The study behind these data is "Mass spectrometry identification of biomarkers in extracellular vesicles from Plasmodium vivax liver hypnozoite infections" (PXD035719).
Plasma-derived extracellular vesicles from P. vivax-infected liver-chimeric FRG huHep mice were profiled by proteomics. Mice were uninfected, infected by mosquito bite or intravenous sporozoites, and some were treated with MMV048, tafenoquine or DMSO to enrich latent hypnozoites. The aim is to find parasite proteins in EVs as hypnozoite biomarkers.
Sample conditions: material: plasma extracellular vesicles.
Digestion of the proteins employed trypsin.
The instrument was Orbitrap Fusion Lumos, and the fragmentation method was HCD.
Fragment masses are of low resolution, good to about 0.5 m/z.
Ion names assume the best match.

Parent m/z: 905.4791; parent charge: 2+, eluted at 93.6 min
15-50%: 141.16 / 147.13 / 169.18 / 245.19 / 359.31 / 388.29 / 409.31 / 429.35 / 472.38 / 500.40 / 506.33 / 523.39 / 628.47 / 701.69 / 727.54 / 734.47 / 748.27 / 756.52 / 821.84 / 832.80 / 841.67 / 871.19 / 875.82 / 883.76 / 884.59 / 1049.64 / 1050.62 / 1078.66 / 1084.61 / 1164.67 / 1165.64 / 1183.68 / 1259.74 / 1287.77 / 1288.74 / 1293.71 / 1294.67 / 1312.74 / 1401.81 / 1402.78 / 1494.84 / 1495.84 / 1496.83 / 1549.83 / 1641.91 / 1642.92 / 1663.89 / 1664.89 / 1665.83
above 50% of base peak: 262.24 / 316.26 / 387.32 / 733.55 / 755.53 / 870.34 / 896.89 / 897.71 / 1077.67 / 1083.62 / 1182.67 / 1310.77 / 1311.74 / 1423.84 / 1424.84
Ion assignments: -
Best hit: no confident match